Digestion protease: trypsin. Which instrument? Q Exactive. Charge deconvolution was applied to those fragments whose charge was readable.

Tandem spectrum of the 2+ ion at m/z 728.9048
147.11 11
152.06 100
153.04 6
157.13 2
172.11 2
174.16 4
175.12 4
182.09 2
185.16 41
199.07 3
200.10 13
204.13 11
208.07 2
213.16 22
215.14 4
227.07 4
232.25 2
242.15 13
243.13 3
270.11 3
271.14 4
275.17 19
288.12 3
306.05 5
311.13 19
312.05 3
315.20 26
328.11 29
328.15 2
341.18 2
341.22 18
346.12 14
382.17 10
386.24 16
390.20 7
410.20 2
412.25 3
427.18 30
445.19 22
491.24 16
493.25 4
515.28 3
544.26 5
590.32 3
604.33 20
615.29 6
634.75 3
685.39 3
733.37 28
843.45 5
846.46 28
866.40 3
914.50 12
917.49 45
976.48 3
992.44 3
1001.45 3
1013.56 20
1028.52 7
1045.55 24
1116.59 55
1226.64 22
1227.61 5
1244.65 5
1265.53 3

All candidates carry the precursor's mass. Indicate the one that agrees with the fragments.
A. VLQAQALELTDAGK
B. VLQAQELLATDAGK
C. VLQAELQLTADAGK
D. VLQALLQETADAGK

A, i.e. VLQAQALELTDAGK. Matched b and y ions stand at 15 for A, 12 for B, 10 for C and 10 for D.

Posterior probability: 0.99
Peak identities: 147.11 [y1], 204.13 [y2], 275.17 [y3], 390.20 [y4], 491.24 [y5], 604.33 [y6], 733.37 [y7], 846.46 [y8], 917.49 [y9], 1045.55 [y10], 1116.59 [y11], 1244.65 [y12], 213.16 [b2], 341.22 [b3], 412.25 [b4], 1028.52 [y10-NH3], 1226.64 [y12-H2O], 1227.61 [y12-NH3], 185.16 [a2], 172.11 [QA-CO internal], 200.10 [QA internal], 215.14 [LT internal], 242.15 [LQ internal], 243.13 [LE internal], 270.11 [TDA-H2O internal], 271.14 [AQA internal], 288.12 [TDA internal]